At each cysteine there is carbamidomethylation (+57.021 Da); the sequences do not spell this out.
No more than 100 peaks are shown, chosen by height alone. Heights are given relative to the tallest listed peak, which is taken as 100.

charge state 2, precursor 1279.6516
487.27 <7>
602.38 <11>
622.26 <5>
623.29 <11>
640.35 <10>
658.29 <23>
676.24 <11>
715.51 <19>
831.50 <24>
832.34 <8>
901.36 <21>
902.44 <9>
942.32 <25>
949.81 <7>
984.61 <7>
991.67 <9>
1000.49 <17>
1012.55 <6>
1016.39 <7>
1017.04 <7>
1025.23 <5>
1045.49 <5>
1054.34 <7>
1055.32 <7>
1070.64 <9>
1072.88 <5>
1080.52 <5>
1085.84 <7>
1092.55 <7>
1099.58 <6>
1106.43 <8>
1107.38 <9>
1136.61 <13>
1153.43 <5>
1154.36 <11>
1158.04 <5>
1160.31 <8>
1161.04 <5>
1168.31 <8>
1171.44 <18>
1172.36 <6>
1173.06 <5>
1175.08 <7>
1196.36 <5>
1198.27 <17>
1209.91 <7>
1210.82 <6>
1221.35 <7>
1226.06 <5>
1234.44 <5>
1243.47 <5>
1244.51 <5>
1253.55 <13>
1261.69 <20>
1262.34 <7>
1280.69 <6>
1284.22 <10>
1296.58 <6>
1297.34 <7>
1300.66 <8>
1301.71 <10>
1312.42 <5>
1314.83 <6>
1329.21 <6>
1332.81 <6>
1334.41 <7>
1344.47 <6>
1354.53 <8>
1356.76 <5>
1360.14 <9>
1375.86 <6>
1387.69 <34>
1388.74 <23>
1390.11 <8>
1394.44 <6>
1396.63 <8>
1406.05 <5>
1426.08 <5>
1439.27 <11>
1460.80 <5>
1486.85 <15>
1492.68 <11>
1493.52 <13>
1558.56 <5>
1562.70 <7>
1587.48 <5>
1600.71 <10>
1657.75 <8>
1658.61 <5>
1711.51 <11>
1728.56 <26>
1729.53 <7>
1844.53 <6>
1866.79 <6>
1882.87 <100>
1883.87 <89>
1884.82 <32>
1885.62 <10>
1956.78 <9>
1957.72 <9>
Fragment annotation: 487.27 = y5 | 602.38 = y6 | 622.26 = y13(2+) | 658.29 = b7-H2O | 676.24 = b7 | 715.51 = y7 | 901.36 = y9 | 902.44 = y9 isotope | 942.32 = y20(2+) | 991.67 = y21(2+) | 1000.49 = y10 | 1054.34 = b11-H2O | 1055.32 = b11-NH3 | 1099.58 = y11 | 1106.43 = y23(2+) | 1153.43 = b12-H2O | 1154.36 = b12-NH3 | 1171.44 = b12 | 1172.36 = b12 isotope | 1300.66 = y14 | 1354.53 = b15-H2O | 1387.69 = y15 | 1388.74 = y15 isotope | 1486.85 = y16 | 1558.56 = b17 | 1600.71 = y17 | 1657.75 = b18 | 1658.61 = b18 isotope | 1728.56 = b19 | 1729.53 = b19 isotope | 1882.87 = y20 | 1883.87 = y20 isotope | 1956.78 = b21 | 1957.72 = b21 isotope
Top hit: GTSTETVPNANVSGGSVVADLN(deam)GLAVK
How sure: 95%
Alternatives: none close
Modifications: deamidation on N22
Mass error: +0.6 ppm
Cleavages seen: 15 of 26
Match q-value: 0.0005
Neutral mass: 2557.289 Da
Order not fixed by the main ion series: G1-T4, E5-T6, P8-A10, G15-S16, G23-K27

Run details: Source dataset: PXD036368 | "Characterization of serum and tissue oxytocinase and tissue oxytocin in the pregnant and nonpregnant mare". Taxon: Equus caballus. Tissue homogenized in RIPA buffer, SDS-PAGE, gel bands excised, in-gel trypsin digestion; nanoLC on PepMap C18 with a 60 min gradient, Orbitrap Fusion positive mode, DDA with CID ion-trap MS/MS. The peptides come from proteins digested with trypsin. The mass spectrometer used for acquisition was Orbitrap Fusion. Fragments were measured at unit resolution, so match them within 0.5 m/z.